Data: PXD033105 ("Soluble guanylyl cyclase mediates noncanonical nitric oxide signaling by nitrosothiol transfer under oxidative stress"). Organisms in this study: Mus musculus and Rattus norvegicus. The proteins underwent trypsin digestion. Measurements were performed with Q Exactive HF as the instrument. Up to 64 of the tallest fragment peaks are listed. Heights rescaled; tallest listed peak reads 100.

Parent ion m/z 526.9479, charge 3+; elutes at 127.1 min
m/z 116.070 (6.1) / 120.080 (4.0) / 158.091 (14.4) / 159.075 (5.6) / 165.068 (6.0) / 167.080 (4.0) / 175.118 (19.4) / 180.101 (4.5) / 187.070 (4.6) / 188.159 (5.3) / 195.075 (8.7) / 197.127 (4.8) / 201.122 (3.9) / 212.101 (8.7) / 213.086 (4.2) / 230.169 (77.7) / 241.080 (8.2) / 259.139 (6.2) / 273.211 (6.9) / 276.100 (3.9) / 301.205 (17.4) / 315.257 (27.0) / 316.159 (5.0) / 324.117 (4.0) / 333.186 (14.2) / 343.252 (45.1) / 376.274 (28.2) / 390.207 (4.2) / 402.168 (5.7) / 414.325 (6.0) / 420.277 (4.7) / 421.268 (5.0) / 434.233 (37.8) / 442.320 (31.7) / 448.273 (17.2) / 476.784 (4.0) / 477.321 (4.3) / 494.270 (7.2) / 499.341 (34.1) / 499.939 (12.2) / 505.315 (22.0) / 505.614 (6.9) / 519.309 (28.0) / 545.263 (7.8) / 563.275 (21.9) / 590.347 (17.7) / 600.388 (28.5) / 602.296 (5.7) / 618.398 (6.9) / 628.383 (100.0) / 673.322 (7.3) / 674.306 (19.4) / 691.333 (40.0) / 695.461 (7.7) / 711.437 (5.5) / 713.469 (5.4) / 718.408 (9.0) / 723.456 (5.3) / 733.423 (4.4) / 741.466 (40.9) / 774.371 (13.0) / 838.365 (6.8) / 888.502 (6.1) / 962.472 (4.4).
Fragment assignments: 175.118 y(1), 333.186 y(3), 434.233 y(4), 563.275 y(5), 691.333 y(6), 838.365 y(7), 343.252 b(1), 442.320 b(2), 499.341 b(3), 628.383 b(4), 741.466 b(5), 888.502 b(6), 158.091 y(1)-NH3, 259.139 y(2)-NH3, 316.159 y(3)-NH3, 545.263 y(5)-H2O, 673.322 y(6)-H2O, 674.306 y(6)-NH3, 774.371 y(7)-CH4SO, 723.456 b(5)-H2O, 315.257 a(1), 414.325 a(2), 600.388 a(4), 713.469 a(5), 505.614 precursor-CH4SO+++, 159.075 internal TG, 187.070 internal GE, 276.100 internal M(ox)Q, 230.169 cleaved tag
Interpretation: (tmt)-LVGEIM(ox)QETGTR
Est. probability: 0.99
PTMs: a TMT 6/10/11-plex tag on the N-terminus and oxidation on M6
Molecular formula: C63[13C]4H116N17[15N]O23S
Explained intensity: 68%
Bond coverage: 10 of 11
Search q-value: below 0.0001